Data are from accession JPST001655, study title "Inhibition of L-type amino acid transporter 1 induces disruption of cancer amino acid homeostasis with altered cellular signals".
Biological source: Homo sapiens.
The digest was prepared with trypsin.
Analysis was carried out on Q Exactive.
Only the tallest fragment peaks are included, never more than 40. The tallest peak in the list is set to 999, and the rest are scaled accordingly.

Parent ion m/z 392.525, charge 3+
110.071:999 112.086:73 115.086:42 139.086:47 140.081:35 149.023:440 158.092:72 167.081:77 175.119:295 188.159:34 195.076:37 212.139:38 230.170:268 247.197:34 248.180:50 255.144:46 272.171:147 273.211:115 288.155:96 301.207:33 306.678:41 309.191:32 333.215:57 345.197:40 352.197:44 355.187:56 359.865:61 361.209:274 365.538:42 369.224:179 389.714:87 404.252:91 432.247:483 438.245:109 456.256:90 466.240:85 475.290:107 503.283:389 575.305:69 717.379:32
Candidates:
1. [TMT6plex]-MAAHS[Phospho]PPR (0.99)
Modified residues: a TMT 6/10/11-plex tag on the N-terminus and phosphorylation on S5 | Theoretical neutral mass: 1174.5521 Da | Matched intensity: 74% | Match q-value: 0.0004 | Precursor neutral mass: 1174.553 Da | Order not shown by the fragments: H4-S5
Peak assignments: y1 (175.119), y2 (272.171), y3 (369.224), b1 (361.209), b2 (432.247), b3 (503.283), y1-NH3 (158.092), y2-NH3 (255.144), y3-NH3 (352.197), y4-H3PO4 (438.245), y5-H3PO4 (575.305), y5-H3PO4++ (288.155), y7-H3PO4 (717.379), b5-H3PO4++ (355.187), a1 (333.215), a2 (404.252), a3 (475.290), p-H3PO4+++ (359.865), imm(H) (110.071), imm(R-NH3) (112.086), cleaved tag (230.170)